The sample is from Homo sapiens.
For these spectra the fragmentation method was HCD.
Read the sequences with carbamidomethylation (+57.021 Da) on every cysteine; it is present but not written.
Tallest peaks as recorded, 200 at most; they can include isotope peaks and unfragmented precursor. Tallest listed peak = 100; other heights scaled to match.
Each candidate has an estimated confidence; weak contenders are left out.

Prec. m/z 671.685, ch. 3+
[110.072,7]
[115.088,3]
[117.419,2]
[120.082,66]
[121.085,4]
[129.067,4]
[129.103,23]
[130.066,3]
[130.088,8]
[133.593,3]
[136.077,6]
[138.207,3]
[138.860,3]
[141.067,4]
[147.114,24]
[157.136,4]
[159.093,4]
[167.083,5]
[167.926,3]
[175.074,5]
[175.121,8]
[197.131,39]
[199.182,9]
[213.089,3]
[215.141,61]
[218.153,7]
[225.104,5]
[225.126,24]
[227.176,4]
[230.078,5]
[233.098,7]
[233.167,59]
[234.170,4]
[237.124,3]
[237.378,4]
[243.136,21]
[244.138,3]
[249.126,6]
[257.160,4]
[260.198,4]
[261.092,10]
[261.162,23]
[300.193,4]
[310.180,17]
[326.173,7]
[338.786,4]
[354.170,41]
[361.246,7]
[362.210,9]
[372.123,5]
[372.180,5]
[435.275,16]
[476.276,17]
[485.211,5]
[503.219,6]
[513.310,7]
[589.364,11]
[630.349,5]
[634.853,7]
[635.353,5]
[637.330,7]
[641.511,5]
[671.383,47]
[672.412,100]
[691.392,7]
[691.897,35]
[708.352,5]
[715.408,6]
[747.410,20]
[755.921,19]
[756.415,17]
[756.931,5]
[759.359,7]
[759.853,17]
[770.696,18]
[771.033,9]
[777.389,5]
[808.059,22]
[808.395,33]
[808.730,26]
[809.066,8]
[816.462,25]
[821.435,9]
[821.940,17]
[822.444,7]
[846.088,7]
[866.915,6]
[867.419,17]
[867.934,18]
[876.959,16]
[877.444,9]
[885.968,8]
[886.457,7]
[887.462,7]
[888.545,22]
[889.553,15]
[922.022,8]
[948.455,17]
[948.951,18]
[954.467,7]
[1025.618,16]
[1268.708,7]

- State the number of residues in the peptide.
  17 residues in total.

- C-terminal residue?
  Lysine [K].

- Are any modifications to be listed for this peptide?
  None to report.

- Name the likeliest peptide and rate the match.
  {"ELEMELNEHSLVIDTLK": 0.99}

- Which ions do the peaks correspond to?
  110.072 imm. H, 129.103 y1-H2O+, 130.088 y1-NH3+, 147.114 y1+, 215.141 a2+, 225.126 b2-H2O+, 243.136 b2+, 244.138 b2+ isotope, 260.198 y2+, 300.193 int(SLV), 354.170 b3-H2O+, 361.246 y3+, 372.180 b3+, 476.276 y4+, 485.211 b4-H2O+, 503.219 b4+, 513.310 y9++, 589.364 y5+, 634.853 y11++, 635.353 y11++ isotope, 691.392 y12++, 747.410 y13-NH3++, 755.921 y13++, 821.435 y14++, 821.940 y14++ isotope, 822.444 y14++ 2nd isotope, 876.959 y15-H2O++, 877.444 y15-NH3++, 885.968 y15++, 888.545 y8+, 889.553 y8+ isotope, 1025.618 y9+, 1268.708 y11+

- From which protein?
  Prefoldin subunit 2 (PFDN2, Q9UHV9), residues 46 to 62.

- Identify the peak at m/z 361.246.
  You are looking at y3+ at m/z 361.246, which corresponds to the last 3 residues (TLK), charge 1+.